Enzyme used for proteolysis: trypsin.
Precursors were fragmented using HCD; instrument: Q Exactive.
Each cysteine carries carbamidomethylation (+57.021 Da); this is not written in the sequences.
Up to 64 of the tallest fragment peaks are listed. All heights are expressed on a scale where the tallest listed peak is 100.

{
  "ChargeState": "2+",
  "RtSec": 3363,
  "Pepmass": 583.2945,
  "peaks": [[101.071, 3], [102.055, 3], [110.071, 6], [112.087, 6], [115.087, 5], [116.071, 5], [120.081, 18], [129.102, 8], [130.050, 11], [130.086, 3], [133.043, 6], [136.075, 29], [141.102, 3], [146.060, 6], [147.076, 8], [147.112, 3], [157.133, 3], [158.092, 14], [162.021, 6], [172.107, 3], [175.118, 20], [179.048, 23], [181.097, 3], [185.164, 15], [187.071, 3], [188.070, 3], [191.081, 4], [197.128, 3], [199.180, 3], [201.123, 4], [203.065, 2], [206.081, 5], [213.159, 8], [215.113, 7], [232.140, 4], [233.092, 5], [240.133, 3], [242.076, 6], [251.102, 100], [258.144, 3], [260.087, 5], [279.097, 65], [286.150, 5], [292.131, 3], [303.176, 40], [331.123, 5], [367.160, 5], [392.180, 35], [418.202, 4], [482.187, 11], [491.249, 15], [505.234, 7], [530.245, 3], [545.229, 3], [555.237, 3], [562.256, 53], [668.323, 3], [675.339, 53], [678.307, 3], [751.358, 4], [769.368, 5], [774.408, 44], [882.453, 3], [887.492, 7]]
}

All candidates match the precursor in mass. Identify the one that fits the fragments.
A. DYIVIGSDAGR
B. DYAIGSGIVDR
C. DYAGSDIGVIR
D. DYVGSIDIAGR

Answer: A
In terms of matched b and y ions, the counts are 12 for A, 3 for B, 3 for C and 5 for D.

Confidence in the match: 99%
Assigned peaks: 112.087 (imm(R-17)) | 136.075 (imm(Y)) | 158.092 (y1-17) | 175.118 (y1) | 185.164 (internal IV-28) | 187.071 (internal DA) | 203.065 (internal SD) | 213.159 (internal IV) | 215.113 (y2-17) | 232.140 (y2) | 240.133 (internal IGS-18) | 242.076 (internal GSD-18) | 251.102 (a2) | 258.144 (internal IGS) | 260.087 (internal GSD) | 279.097 (b2) | 286.150 (y3-17) | 303.176 (y3) | 331.123 (internal GSDA) | 392.180 (b3) | 418.202 (y4) | 491.249 (b4) | 505.234 (y5) | 545.229 (y6-17) | 562.256 (y6) | 675.339 (y7) | 774.408 (y8) | 887.492 (y9)